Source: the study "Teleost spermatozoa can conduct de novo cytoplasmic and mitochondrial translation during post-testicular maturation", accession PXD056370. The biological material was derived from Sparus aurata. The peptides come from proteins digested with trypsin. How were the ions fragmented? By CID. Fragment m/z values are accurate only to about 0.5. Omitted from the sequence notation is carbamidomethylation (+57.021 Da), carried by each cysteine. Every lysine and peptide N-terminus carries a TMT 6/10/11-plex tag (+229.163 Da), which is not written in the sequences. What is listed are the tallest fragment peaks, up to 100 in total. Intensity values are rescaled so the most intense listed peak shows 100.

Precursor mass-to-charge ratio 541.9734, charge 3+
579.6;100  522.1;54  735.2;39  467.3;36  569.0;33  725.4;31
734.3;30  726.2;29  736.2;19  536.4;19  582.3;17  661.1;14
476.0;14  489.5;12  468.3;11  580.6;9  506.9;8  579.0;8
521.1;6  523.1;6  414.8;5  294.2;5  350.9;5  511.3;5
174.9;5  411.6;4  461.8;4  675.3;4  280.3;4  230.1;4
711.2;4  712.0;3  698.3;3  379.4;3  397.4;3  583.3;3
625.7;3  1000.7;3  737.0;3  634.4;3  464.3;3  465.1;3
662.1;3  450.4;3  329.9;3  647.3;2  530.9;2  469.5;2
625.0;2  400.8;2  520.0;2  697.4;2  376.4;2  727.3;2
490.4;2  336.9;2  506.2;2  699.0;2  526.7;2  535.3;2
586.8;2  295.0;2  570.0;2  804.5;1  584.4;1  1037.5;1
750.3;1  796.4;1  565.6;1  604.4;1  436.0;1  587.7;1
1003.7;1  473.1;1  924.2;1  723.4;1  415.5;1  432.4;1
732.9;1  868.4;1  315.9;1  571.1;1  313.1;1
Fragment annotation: b2 2+ = 350.9, b3 2+ = 379.4, b4 2+ = 414.8, b5 2+ = 464.3, y3 = 467.3, y3 iso1 = 468.3, b6 2+ = 522.1, precursor-H2O 3+ = 536.4, b7 2+ = 579.6, y4 = 582.3, y4 iso1 = 583.3, b8 2+ = 661.1, y5 = 697.4, b9 2+ = 725.4
Ranking:
* KLGAVDDYER (confidence 0.99)
Modifications: only the fixed ones
Elemental formula: C66[13C]8H120N16[15N]2O22
Theoretical neutral mass: 1622.9034 Da
Bond coverage: 8 of 9
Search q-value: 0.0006
Protein match: Mitochondria-eating protein (SPATA18, A0A671YB77)
Precursor neutral mass: 1622.898 Da
Order taken from the database: K1-L2